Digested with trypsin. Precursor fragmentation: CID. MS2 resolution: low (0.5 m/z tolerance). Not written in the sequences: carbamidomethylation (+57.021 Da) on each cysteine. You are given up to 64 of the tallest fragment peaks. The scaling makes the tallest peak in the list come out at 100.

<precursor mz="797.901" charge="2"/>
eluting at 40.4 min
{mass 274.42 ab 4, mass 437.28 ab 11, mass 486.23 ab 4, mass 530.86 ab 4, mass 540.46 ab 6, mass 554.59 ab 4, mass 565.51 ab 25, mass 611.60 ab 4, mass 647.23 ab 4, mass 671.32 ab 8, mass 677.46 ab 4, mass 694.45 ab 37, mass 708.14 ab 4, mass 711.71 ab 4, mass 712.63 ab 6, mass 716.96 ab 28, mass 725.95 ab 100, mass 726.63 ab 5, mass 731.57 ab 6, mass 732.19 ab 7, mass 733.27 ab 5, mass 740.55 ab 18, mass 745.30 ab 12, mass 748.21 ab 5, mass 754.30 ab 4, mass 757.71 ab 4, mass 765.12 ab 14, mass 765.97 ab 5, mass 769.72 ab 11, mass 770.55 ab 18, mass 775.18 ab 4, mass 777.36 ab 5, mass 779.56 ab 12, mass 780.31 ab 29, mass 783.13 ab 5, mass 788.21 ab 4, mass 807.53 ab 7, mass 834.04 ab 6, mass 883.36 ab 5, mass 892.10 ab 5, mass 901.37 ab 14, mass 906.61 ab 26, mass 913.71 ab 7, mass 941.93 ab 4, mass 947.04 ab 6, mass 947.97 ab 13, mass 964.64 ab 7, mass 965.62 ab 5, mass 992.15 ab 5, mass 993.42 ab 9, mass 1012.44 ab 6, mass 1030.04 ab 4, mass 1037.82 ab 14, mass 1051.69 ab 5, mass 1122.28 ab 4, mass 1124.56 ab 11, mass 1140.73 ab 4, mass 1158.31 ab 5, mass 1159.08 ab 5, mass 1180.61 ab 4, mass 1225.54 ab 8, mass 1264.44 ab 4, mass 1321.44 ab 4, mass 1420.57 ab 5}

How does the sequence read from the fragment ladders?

The precursor ion at m/z 797.901 carries charge 2+, so its neutral mass is 1593.787 Da.

Take water plus a proton (19.018) as the start and read the y series from the C-terminus:
y2 274.42: +255.40 = tentatively R + V, order unknown
y3 437.28: +162.86 = Y
y4 565.51: +128.23 = K/Q
y5 694.45: +128.94 = E
y6 807.53: +113.08 = L/I
y7 906.61: +99.08 = V
y8 1037.82: +131.21 = M
y9 1124.56: +86.74 = S
The last y ion falls 470.23 short of MH+, which corresponds to a gap of unknown composition

b ladder as read from the N-terminus, with a proton (1.007) as the base:
b? 901.37: +900.36 = a gap of unknown composition
b? 1420.57: +519.20 = a gap of unknown composition
Delta (MH+ - H2O - last b): 156.21 = R

Given the precursor mass, the b ion at 1420.57 and the y ion at 274.42 break bonds that are 99.19 apart: V

So far the sequence reads [gap 470.23]SMVLE(K/Q)YVR, with masses in place of the unread parts. Leu and Ile weigh the same, so both are written L.

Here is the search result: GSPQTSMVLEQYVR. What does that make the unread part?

470.23 = GSPQT (calculated 470.213)
Total: 1593.782 Da calculated, 1593.787 Da from the precursor.

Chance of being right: 0.99
Ion assignments: y2 274.42; y3 437.28; y4 565.51; y5 694.45; y6 807.53; y7 906.61; y8 1037.82; y9 1124.56; y12++ 725.95; y13++ 769.72; b9 901.37; b13 1420.57; y12-H2O++ 716.96; b6-H2O 540.46; b7-H2O 671.32; b8-H2O 770.55; b10-H2O 1012.44; b11-H2O 1140.73